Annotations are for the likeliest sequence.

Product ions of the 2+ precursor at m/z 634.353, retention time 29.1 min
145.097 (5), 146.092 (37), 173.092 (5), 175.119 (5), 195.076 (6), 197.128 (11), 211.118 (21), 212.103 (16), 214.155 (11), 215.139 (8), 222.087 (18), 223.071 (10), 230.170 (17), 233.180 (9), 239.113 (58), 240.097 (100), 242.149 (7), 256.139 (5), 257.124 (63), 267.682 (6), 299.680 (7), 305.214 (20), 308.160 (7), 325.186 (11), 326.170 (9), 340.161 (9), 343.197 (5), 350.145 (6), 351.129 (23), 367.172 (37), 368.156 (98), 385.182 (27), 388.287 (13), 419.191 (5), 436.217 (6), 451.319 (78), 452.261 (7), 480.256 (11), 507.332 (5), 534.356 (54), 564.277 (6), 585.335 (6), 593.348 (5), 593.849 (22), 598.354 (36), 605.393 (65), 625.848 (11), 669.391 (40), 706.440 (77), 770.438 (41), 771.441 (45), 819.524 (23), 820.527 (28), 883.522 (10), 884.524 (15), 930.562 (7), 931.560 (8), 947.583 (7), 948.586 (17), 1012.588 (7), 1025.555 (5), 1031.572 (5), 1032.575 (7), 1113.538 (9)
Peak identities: 451.319 = y1 +K(+304.21), 598.354 = y2 +M(+15.99), 669.391 = y3 +A, 770.438 = y4 +T, 883.522 = y5 +L, 257.124 = b2 +QQ, 385.182 = b3 +Q, 534.356 = y2-CH4SO, 605.393 = y3-CH4SO, 706.440 = y4-CH4SO, 819.524 = y5-CH4SO, 947.583 = y6-CH4SO, 239.113 = b2-H2O, 240.097 = b2-NH3, 367.172 = b3-H2O, 368.156 = b3-NH3, 480.256 = b4-H2O, 145.097 = int. TA-CO, 173.092 = int. TA, 197.128 = int. LT-H2O, 214.155 = int. QL-CO, 215.139 = int. LT, 242.149 = int. QL, 325.186 = int. QLT-H2O, 343.197 = int. QLT, 305.214 = whole tag
Leading candidate: QQQLTAM(+15.99)K(+304.21)
Chance of being right: 99%
Other possibilities: none found
Modifications: oxidation on M7 and a TMTpro tag on K8
Intensity explained: 67%
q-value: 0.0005
Observed mass: 1266.691 Da
Stretches of unproven order: none

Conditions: Origin (species): Homo sapiens. Proteins were digested with trypsin. MS2 spectra: HCD, acquired on Orbitrap Exploris 480.